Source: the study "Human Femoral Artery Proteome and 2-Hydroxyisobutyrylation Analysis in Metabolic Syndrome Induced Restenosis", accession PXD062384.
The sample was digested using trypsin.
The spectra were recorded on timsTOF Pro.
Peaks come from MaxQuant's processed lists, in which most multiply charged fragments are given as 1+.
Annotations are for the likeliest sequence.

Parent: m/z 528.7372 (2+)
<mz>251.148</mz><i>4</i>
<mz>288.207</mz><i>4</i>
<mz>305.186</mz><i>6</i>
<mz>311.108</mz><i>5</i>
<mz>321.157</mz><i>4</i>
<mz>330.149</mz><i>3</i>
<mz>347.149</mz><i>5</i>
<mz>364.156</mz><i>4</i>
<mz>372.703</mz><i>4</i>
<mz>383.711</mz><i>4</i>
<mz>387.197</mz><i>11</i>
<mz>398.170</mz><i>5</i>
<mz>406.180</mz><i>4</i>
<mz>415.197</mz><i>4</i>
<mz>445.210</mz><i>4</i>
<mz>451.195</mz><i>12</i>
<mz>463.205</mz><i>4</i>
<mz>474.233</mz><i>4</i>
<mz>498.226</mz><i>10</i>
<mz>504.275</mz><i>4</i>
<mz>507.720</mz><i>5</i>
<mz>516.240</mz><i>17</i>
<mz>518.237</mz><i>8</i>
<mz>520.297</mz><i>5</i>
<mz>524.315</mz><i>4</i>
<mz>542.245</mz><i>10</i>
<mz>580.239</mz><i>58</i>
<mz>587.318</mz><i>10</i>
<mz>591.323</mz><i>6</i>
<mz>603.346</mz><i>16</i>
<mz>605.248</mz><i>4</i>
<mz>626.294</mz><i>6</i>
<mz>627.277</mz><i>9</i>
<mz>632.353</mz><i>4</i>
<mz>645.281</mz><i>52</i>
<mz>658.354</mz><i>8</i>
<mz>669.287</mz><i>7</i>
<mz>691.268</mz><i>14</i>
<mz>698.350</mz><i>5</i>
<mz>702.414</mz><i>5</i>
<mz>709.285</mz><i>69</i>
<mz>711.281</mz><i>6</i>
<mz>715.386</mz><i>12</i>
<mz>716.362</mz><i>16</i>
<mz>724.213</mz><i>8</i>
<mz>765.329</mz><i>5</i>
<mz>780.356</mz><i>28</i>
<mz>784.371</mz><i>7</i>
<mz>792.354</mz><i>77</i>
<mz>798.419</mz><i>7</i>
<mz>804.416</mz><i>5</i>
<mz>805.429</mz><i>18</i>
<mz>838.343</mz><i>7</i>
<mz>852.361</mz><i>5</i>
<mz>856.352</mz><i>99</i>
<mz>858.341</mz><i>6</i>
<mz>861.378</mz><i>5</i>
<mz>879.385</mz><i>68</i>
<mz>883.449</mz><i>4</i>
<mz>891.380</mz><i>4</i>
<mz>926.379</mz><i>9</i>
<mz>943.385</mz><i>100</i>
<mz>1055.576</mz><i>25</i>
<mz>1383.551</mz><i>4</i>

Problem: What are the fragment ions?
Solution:
451.195 y_3
580.239 y_4
709.285 y_5
856.352 y_6
943.385 y_7
387.197 y_3-CH4SO
516.240 y_4-CH4SO
645.281 y_5-CH4SO
691.268 y_5-H2O
792.354 y_6-CH4SO
838.343 y_6-H2O
879.385 y_7-CH4SO

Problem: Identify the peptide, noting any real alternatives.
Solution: LSFEEM(ox)ER (prob. 0.99)

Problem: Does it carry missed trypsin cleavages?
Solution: None present.